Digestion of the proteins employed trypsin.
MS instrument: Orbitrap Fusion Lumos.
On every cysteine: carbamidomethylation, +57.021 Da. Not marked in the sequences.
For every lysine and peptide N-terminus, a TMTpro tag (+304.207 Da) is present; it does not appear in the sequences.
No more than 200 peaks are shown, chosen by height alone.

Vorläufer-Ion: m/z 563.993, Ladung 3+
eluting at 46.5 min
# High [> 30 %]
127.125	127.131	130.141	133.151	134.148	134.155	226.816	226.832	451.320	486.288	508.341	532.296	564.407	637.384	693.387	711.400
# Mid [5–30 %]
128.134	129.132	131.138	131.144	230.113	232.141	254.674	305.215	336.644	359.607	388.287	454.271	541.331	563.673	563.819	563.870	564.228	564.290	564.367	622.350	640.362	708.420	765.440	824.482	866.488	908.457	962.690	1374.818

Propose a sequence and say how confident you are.
YTAAITGAEGK
P(correct): 99%

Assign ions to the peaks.
y1 = 451.320, y2 = 508.341, y2 2+ = 254.674, y3 = 637.384, y4 = 708.420, y5 = 765.440, y6 = 866.488, b3 = 640.362, b4 = 711.400, b5 = 824.482, b3-H2O = 622.350, b4-H2O = 693.387, a2 = 541.331, TGA internal = 230.113, whole tag = 305.215, reporter = 127.125, reporter = 127.131, reporter = 128.134, reporter = 129.132, reporter = 130.141, reporter = 131.138, reporter = 131.144, reporter = 133.151, reporter = 134.148, reporter = 134.155

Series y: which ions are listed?
y1, y2, y3, y4, y5 and y6.

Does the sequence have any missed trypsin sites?
None were missed.

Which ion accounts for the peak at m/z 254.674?
m/z 254.674 is identified as y2 2+, representing the last 2 residues (GK), charge 2+.